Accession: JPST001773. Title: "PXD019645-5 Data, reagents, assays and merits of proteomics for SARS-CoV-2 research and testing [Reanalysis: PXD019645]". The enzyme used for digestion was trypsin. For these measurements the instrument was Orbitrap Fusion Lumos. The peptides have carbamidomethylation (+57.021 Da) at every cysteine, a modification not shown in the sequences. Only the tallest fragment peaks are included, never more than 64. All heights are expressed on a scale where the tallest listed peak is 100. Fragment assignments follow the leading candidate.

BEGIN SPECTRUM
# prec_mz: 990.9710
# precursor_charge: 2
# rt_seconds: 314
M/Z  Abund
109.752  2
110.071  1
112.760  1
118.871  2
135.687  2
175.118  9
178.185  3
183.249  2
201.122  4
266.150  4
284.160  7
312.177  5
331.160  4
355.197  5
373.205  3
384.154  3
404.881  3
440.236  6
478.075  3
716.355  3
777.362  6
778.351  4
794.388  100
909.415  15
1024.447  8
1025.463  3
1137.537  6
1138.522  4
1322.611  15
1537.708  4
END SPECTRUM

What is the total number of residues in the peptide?
18 residues in total.

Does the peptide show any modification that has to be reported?
No, none.

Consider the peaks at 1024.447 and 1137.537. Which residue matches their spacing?
That is a gap of 113.090, so it matches leucine or isoleucine (L/I) (residue mass 113.084).

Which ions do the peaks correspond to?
{"immonium H": 110.071, "y1": 175.118, "b2": 201.122, "b3-H2O": 284.160, "y2": 312.177, "internal STAA": 331.160, "b4-H2O": 355.197, "b4": 373.205, "y3": 440.236, "b8": 716.355, "y6-NH3": 777.362, "y6": 794.388, "y7": 909.415, "y8": 1024.447, "y9": 1137.537, "y11": 1322.611, "y13": 1537.708}

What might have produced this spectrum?
* LSTAANTGQIDDPQEQHR (prob. 99%)

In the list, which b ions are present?
b2, b4 and b8.

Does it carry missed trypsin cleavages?
Zero.

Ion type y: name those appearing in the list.
y1, y2, y3, y6, y7, y8, y9, y11 and y13.

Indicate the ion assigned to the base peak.
The peak at m/z 794.388 is assigned to y6, which represents the last 6 residues (PQEQHR), charge 1+.